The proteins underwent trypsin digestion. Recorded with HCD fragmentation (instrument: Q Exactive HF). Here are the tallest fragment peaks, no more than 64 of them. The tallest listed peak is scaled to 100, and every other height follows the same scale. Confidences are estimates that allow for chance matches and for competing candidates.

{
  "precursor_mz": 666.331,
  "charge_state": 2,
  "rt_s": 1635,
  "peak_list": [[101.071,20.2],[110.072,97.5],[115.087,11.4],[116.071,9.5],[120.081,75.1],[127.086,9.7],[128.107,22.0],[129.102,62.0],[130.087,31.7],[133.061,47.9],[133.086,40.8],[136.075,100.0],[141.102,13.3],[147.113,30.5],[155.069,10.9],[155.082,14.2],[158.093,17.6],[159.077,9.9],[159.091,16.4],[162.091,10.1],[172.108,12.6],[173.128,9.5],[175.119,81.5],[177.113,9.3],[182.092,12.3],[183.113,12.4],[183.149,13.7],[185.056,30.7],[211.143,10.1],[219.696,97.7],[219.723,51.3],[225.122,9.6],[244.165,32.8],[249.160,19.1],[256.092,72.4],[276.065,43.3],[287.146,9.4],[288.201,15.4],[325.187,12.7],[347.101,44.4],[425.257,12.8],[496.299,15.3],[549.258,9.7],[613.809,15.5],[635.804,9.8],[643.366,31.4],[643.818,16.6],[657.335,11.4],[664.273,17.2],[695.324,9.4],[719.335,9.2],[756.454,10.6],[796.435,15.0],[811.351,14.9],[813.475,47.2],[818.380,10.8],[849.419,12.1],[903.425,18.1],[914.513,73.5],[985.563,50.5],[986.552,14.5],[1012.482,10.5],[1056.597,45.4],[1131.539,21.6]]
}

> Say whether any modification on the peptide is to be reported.
Yes. Mods: carbamidomethylation on C2.

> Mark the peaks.
110.072 imm. H
120.081 imm. F
158.093 y1-NH3
175.119 y1
276.065 b2
288.201 y2
347.101 b3
425.257 y3
496.299 y4
643.366 y5
657.335 precursor-H2O²⁺
756.454 y6
796.435 y7-NH3
813.475 y7
914.513 y8
985.563 y9
1056.597 y10

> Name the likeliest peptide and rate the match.
DC[Carbamidomethyl]AATGLFAHIR
Confidence in the match: very high
Lower-ranked matches: none

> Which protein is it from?
Glideosome-associated connector (PF3D7_1361800, A0A5K1K8J3), residues 1524 to 1535.

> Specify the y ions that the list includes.
y1, y2, y3, y4, y5, y6, y7, y8, y9 and y10.

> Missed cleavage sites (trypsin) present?
Zero missed sites.